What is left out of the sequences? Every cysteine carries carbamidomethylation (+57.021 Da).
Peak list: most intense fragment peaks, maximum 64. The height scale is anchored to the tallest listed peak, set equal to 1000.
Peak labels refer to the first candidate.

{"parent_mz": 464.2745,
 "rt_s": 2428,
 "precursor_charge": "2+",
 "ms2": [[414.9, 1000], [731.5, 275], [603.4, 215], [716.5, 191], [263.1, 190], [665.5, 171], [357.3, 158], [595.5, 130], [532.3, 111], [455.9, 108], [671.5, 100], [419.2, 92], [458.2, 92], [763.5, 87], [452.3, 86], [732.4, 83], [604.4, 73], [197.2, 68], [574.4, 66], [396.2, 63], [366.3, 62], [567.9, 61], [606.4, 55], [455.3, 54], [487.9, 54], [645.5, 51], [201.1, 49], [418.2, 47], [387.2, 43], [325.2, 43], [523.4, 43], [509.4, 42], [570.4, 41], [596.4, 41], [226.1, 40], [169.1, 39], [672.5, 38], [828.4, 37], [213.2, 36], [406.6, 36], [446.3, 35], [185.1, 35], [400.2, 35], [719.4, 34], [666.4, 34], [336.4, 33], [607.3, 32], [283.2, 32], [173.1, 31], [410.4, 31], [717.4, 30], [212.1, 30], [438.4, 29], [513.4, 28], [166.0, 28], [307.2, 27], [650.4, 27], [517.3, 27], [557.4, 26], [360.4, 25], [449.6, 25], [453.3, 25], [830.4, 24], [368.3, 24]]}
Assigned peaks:
166.0  y1
169.1  a2
197.2  b2
263.1  y2
307.2  b3-H2O
325.2  b3
368.3  a4
396.2  b4
414.9  y7++
419.2  y3
509.4  b5
532.3  y4
603.4  y5
604.4  y5 isotope
665.5  b6
666.4  b6 isotope
731.5  y6
732.4  y6 isotope
828.4  y7
Plausible peptides: {"VPQALRPF": "very strong, 99%"}
Mods: none
Chemical formula: C44H70N12O10
Calculated mass: 926.5338 Da
Precursor mass error: +0.7 ppm
Matched intensity: 53%
Bonds covered: 7 of 7
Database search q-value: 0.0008
From protein: Serine--tRNA ligase (serS, U1ETA8)
Position in protein: 406-413
Measured neutral mass: 926.534 Da
Stretches of unproven order: none

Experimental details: In terms of species, the sample is from Cutibacterium granulosum DSM 20700. Digest: trypsin. Spectra were recorded on Orbitrap Fusion Lumos using CID fragmentation. The fragment scans are low resolution (about ±0.5 m/z).